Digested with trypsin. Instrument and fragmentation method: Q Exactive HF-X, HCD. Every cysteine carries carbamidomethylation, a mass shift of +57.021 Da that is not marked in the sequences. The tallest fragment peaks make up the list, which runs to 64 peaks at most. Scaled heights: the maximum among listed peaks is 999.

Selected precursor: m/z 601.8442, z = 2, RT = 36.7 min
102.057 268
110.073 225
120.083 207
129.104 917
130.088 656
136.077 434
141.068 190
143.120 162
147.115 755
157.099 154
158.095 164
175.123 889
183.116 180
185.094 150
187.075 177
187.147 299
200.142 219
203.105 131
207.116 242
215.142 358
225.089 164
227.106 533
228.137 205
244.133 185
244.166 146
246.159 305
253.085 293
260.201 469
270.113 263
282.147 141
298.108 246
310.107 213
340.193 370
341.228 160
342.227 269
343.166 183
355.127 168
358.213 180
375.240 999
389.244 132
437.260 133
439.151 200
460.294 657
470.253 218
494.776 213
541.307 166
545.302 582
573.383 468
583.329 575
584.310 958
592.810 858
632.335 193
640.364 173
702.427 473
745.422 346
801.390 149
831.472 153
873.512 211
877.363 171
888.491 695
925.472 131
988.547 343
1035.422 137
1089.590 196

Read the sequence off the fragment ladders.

Precursor: m/z 601.8442; charge: 2+; neutral mass: 1201.674 Da.

Take water plus a proton (19.018) as the start and read the y series from the C-terminus:
y1 147.115: +128.097 = K
y2 260.201: +113.086 = L/I
y3 389.244: +129.043 = E
y5 632.335: +243.091 = a gap (could be D + Q, or E + N, or G + W, in either order)
y6 745.422: +113.087 = L/I
y7 873.512: +128.090 = K
y8 988.547: +115.035 = D
y9 1089.590: +101.043 = T
Delta mass, final y ion to intact peptide (MH+): 113.09 = L/I

Putting the steps together: LTDKL{243.091}ELK. This is not a full sequence. Read L as L or I.

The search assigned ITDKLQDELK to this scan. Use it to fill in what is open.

QD accounts for the 243.091 gap (calc. 243.086).
Peptide mass: 1201.655 Da (calculated).

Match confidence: confident
Peak assignments: Imm-E at 102.057; y1-H2O at 129.104; y1-NH3 at 130.088; y1 at 147.115; a2 at 187.147; b2 at 215.142; y2 at 260.201; y3 at 389.244; y7++ at 437.260; y8++ at 494.776; y9++ at 545.302; y5 at 632.335; y6 at 745.422; y7 at 873.512; b8-H2O at 925.472; y8 at 988.547; y9 at 1089.590